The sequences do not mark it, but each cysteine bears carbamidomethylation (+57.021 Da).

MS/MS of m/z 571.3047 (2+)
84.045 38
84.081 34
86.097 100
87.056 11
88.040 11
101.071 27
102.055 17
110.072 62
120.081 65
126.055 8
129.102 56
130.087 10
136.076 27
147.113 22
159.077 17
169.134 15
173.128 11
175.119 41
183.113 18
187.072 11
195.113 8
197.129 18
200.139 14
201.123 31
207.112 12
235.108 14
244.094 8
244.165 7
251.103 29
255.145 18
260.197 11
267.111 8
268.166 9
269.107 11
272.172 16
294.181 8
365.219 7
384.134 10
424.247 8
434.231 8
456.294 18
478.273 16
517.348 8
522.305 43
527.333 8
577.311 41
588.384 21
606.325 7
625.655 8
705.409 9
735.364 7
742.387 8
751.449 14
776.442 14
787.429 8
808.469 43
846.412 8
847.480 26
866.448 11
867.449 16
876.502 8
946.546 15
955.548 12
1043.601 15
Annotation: 84.08 imm(K-17) | 86.10 imm(L/I) | 88.04 a1 | 120.08 imm(F) | 136.08 imm(Y) | 159.08 a2 | 175.12 y1 | 187.07 b2 | 478.27 y8^2 | 517.35 y4 | 588.38 y5 | 751.45 y6 | 808.47 y7
Suggested sequence: DAFGYATLKR 0.99
PTMs: none; Chemical formula: C52H80N14O15; Precursor error: +1.8 ppm; Bond coverage: 6 of 9; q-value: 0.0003; Organism: Homo sapiens; Observed mass: 1140.595 Da; Order not shown by the fragments: D1-A2, T7-K9

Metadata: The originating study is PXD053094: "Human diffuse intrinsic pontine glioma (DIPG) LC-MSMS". Source species: Homo sapiens. Sample details: material: anti-Flag immunoprecipitate from whole-cell lysate; extract: Flag affinity pull-down, SDS-PAGE gel bands. Protein digestion was performed with trypsin. Instrument: Q Exactive HF (fragmentation by HCD).